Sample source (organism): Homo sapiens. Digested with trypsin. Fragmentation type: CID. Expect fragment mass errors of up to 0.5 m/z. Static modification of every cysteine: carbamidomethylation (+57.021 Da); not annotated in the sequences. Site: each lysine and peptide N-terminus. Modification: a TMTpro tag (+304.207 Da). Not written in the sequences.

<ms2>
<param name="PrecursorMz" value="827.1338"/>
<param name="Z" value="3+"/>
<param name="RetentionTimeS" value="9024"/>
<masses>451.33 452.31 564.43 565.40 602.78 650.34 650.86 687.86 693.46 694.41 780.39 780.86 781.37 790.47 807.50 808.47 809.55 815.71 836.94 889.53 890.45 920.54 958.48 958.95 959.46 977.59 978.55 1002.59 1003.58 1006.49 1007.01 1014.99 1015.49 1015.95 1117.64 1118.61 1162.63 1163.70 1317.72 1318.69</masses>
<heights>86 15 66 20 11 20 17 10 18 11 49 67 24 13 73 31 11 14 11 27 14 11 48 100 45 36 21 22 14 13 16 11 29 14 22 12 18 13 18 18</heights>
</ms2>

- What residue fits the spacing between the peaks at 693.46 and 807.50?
  Subtraction gives 114.04, which matches the residue mass of asparagine (N) (114.04).

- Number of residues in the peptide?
  It contains 17 residues.

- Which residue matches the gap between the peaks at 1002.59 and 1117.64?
  With a residue mass of 115.03, aspartate (D) matches the gap of 115.05.

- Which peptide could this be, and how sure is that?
  LQDDILDSLGQGINELK (confidence 0.99)

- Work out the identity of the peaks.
  y1 = 451.33, y2 = 564.43, y3 = 693.46, y4 = 807.50, y5 = 920.54, y6 = 977.59, y8 = 1162.63, b5 = 889.53, b6 = 1002.59, b7 = 1117.64, b8²⁺ = 602.78, b9 = 1317.72, b10²⁺ = 687.86, b12²⁺ = 780.86, b13²⁺ = 836.94, b15²⁺ = 958.95, b16²⁺ = 1015.49, y4-NH3 = 790.47, b9-H2O²⁺ = 650.34, y1 13C = 452.31, y2 13C = 565.40, y3 13C = 694.41, y4 13C = 808.47, b5 13C = 890.45, y6 13C = 978.55, b6 13C = 1003.58, b7 13C = 1118.61, y8 13C = 1163.70, b9 13C = 1318.69

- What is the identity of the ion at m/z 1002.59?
  At m/z 1002.59 the ion is b6, which denotes the first 6 residues (LQDDIL), charge 1+.

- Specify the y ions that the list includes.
  y1, y2, y3, y4, y5, y6 and y8.

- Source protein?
  DENN domain-containing protein 2D (DENND2D, Q9H6A0), residues 350 to 366.